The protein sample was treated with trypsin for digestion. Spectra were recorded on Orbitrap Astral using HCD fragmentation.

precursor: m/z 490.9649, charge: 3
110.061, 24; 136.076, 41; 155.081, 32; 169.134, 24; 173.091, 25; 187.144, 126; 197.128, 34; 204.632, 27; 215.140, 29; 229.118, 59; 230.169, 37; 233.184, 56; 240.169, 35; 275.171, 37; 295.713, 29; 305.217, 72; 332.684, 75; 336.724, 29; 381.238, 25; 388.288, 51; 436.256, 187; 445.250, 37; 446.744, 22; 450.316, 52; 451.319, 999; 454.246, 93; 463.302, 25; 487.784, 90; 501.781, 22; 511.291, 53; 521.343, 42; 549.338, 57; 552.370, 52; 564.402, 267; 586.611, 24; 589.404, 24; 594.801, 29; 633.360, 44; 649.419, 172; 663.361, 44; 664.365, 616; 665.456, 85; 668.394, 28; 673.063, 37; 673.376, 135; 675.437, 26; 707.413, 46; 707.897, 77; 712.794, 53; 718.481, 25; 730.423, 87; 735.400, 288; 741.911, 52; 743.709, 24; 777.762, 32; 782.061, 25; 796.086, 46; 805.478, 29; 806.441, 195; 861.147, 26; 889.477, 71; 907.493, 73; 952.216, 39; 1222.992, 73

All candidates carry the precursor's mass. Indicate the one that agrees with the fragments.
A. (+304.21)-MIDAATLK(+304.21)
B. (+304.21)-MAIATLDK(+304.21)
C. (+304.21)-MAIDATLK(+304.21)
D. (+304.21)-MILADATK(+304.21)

A, sequence (+304.21)-MIDAATLK(+304.21). b and y ion matches: 9 for A, 2 for B, 7 for C and 4 for D.

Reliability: probable
Assigned peaks: 451.319 [y1], 564.402 [y2], 665.456 [y3], 436.256 [b1], 549.338 [b2], 664.365 [b3], 735.400 [b4], 806.441 [b5], 907.493 [b6], 718.481 [y4-H2O], 889.477 [b6-H2O], 521.343 [a2], 155.081 [int. AT-H2O], 173.091 [int. AT], 187.144 [int. TL-CO], 197.128 [int. TL-H2O], 215.140 [int. TL], 229.118 [int. ID], 305.217 [whole tag]